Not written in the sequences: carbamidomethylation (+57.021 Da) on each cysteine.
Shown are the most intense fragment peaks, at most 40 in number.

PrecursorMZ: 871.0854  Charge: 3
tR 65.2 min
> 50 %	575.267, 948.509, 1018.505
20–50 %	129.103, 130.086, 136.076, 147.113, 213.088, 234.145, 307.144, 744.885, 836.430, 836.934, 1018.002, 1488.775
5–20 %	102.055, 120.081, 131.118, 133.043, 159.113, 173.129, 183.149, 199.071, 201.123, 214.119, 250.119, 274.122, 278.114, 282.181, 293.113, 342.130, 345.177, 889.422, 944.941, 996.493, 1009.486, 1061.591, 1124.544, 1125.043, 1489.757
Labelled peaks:
imm(E) 102.06
imm(F) 120.08
y1-H2O 129.10
y1-NH3 130.09
imm(C(cam)) 133.04
imm(Y) 136.08
y1 147.11
a2 173.13
b2 201.12
b3-H2O 282.18
y2 307.14
y12++ 744.89
y14++ 889.42
y15-NH3++ 944.94
y7 948.51
y8 1061.59
y12 1488.78
Call: LSVNYEQCEPNSELPQRFICK
How sure: 90%
Modifications: only the fixed ones | Calculated monoisotopic mass: 2610.2207 Da | Cleavages seen: 7 of 20 | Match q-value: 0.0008 | Protein match: Interferon-induced, double-stranded RNA-activated protein kinase (Eif2ak2, Q03963) | Taxon: Mus musculus

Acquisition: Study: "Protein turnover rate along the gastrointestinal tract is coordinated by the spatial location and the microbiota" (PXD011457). In terms of species, the sample is from Mus musculus. Recorded for this sample: fraction: SAX fraction pH 3. Digestion protease: trypsin. MS2 fragmentation method: HCD.